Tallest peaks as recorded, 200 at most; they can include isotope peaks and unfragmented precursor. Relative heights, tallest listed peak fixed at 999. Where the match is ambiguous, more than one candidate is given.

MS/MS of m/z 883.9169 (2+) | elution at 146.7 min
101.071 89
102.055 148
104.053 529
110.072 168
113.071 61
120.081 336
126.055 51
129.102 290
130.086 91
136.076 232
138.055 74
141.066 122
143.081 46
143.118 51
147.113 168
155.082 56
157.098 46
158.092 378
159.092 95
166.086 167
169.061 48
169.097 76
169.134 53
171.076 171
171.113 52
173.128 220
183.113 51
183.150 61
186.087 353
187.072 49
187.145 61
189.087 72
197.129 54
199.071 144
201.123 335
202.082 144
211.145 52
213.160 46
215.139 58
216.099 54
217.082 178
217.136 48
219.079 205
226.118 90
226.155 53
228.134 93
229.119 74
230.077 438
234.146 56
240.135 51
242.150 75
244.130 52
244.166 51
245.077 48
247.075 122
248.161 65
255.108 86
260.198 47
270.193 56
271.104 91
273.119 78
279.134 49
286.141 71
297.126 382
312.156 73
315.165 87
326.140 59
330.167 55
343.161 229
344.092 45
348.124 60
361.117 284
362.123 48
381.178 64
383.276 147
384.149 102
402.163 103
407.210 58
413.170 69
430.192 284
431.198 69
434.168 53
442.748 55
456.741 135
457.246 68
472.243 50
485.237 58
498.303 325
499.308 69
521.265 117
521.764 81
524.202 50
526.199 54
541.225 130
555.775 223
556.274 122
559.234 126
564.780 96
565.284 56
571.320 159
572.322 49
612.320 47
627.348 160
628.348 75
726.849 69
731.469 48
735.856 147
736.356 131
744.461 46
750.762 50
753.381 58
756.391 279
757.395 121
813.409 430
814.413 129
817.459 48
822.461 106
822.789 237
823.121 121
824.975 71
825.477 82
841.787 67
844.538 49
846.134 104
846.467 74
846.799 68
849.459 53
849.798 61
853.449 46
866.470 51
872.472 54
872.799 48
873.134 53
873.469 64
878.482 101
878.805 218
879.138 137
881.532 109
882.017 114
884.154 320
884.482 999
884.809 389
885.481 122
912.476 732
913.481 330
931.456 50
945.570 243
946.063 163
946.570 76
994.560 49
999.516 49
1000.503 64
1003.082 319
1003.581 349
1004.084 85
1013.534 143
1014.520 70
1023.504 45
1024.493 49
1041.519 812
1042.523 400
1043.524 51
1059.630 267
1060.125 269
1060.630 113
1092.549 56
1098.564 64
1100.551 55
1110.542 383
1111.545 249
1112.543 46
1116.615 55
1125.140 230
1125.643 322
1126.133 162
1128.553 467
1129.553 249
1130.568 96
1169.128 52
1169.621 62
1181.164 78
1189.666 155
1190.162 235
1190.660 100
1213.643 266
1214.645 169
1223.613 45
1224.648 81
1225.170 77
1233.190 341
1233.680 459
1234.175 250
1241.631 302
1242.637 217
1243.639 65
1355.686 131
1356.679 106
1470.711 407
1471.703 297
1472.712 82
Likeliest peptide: RIIDEEGVESINDMF [secure, 99%]
Mods: none | Theoretical neutral mass: 1765.8193 Da | Share of listed intensity explained: 45% | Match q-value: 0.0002 | From protein: Kinesin-like protein KIF21A (KIF21A, Q7Z4S6) | Location: 408-422 | Organism: Homo sapiens | Cleavage: one end was not made by the enzyme | Residues whose order the peaks leave open: R1-I2
Fragment matches: E immonium = 102.055 | M immonium = 104.053 | F immonium = 120.081 | y1 = 166.086 | b2 = 270.193 | internal-EGV = 286.141 | y2 = 297.126 | internal-ESI-H2O = 312.156 | internal-SIN = 315.165 | internal-ESI = 330.167 | internal-IND = 343.161 | internal-NDM = 361.117 | internal-NDM 13C = 362.123 | b3 = 383.276 | b7 2+ = 407.210 | internal-SIND = 430.192 | internal-SIND 13C = 431.198 | b8 2+ = 456.741 | b8 2+ 13C = 457.246 | b4 = 498.303 | b4 13C = 499.308 | b9 2+ = 521.265 | b9 2+ 13C = 521.764 | y4 = 526.199 | b10-H2O 2+ = 555.775 | b10-H2O 2+ 13C = 556.274 | b10 2+ = 564.780 | b10 2+ 13C = 565.284 | b11-H2O 2+ = 612.320 | b5 = 627.348 | b5 13C = 628.348 | b13-H2O 2+ = 726.849 | b13 2+ = 735.856 | b13 2+ 13C = 736.356 | b6 = 756.391 | b6 13C = 757.395 | b7 = 813.409 | b7 13C = 814.413 | a8 = 884.482 | a8 13C = 885.481 | b8 = 912.476 | b8 13C = 913.481 | b9-H2O = 1023.504 | b9-NH3 = 1024.493 | b9 = 1041.519 | b9 13C = 1042.523 | b9 13C2 = 1043.524 | a10 = 1100.551 | b10-H2O = 1110.542 | b10-H2O 13C = 1111.545 | b10-H2O 13C2 = 1112.543 | b10 = 1128.553 | b10 13C = 1129.553 | a11 = 1213.643 | a11 13C = 1214.645 | b11 = 1241.631 | b11 13C = 1242.637 | b11 13C2 = 1243.639 | b12 = 1355.686 | b12 13C = 1356.679 | b13 = 1470.711 | b13 13C = 1471.703 | b13 13C2 = 1472.712

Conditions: This sample is of Homo sapiens origin. Conditions of this sample: material: brain; extract: sarkosyl-insoluble fraction; method: label-free LC-MS/MS, Q Exactive Plus. Cleaved with trypsin. Fragmentation: HCD.